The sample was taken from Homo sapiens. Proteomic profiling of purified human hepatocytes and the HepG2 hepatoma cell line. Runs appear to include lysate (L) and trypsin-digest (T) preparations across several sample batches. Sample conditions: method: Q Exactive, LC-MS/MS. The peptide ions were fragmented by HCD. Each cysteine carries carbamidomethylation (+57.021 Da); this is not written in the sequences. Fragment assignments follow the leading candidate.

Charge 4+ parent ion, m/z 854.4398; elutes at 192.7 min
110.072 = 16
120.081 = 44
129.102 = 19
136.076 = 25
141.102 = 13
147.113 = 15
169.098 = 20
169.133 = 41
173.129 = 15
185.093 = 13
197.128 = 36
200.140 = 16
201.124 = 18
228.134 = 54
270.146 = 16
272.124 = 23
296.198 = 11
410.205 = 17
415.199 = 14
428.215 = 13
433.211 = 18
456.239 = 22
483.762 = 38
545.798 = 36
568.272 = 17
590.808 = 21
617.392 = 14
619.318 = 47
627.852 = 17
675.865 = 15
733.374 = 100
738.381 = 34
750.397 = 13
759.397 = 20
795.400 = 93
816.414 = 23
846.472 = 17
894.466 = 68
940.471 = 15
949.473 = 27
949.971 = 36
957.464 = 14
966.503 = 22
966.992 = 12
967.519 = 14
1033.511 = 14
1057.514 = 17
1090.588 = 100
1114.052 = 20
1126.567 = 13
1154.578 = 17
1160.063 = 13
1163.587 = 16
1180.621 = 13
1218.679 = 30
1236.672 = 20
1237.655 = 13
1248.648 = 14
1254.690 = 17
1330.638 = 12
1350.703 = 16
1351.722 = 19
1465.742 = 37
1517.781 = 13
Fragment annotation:
110.072  immonium H
120.081  immonium F
136.076  immonium Y
141.102  int(PA-CO)
169.098  int(PA)
169.133  int(PV-CO)
173.129  int(LS-CO)
185.093  int(PS)
197.128  int(PV)
201.124  int(LS)
228.134  int(GGL)
270.146  int(TPA)
272.124  int(VDG)
296.198  int(PVV)
428.215  int(PATGT)
433.211  int(PSFT)
483.762  b8(2+)
545.798  y10(2+)
568.272  y4
590.808  b10(2+)
617.392  b5
619.318  b11(2+)
675.865  b12(2+)
733.374  b13(2+)
738.381  y6
750.397  y15-H2O(2+)
759.397  y15(2+)
795.400  y7
816.414  b15-H2O(2+)
894.466  y8
940.471  b17-H2O(2+)
949.473  b17(2+)
949.971  b17(2+) M+1
966.503  b8
966.992  y19-NH3(2+)
1033.511  b19(2+)
1090.588  y10
1154.578  b22-NH3(2+)
1163.587  b10-NH3
1180.621  b10
1237.655  b11
1248.648  y12
1350.703  b12
1465.742  b13
1517.781  y15
Rank 1: RPIHLSFDVDGLDPSFTPATGTPVVGGLTYRE (90%)
Formula: C154H236N40O48 | Precursor error: +1.3 ppm | From protein: Arginase-1 (ARG1, P05089) | Position in protein: 225-256 | Observed mass: 3413.730 Da | Residues whose order the peaks leave open: R1-L5, S6-D8, V9-D10, P14-T17, P18-A19, G21-T22, P23-V24, G27-L28, T29-E32